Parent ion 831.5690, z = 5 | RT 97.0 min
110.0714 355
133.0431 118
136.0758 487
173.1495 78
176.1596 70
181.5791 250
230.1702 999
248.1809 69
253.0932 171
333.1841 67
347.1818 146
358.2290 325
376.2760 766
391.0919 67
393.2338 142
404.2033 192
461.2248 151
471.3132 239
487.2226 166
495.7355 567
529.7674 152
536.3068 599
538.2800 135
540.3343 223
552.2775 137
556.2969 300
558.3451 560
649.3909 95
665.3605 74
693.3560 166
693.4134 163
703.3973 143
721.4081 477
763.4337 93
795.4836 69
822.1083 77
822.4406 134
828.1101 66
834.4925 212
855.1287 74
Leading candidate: (tmt)-QISYLC(cam)DDYDHDHDHDVK(tmt)S(ph)NIS(ph)DNLC(cam)K(tmt) (45%) / (tmt)-QISYLC(cam)DDY(ph)DHDHDHDVK(tmt)SNIS(ph)DNLC(cam)K(tmt) (30%) / (tmt)-QISYLC(cam)DDY(ph)DHDHDHDVK(tmt)S(ph)NISDNLC(cam)K(tmt) (15%)
Source protein: Protein transport protein SEC7, putative (PF3D7_1442900, Q8IL42); Species: Plasmodium falciparum
What each peak is for the leading candidate: 110.07 [H immonium] | 133.04 [C(cam) immonium] | 136.08 [Y immonium] | 230.17 [cleaved tag] | 253.09 [int DH] | 358.23 [b1] | 376.28 [y1] | 391.09 [int C(cam)DD] | 471.31 [b2] | 536.31 [y2] | 540.33 [b3-H2O] | 558.35 [b3] | 649.39 [y3] | 693.41 [a4] | 703.40 [b4-H2O] | 721.41 [b4] | 763.43 [y4] | 834.49 [b5]

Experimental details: Sampled organism(s): Plasmodium falciparum 3D7. Experimental condition: strain: 3D7 DiCre PP7-HA:loxP; material: schizonts (saponin-lysed parasite pellet); medium: RPMI 1640 with Albumax II in human erythrocytes; extract: SMOAC phosphopeptide enrichment, basic reversed-phase fractionation; tmt channels: vehicle (DMSO) vs rapamycin-induced PP7 disruption, 5 each; fraction: fraction 4. The peptides come from proteins digested with trypsin. The spectra come from Orbitrap Eclipse, and fragmentation was by HCD.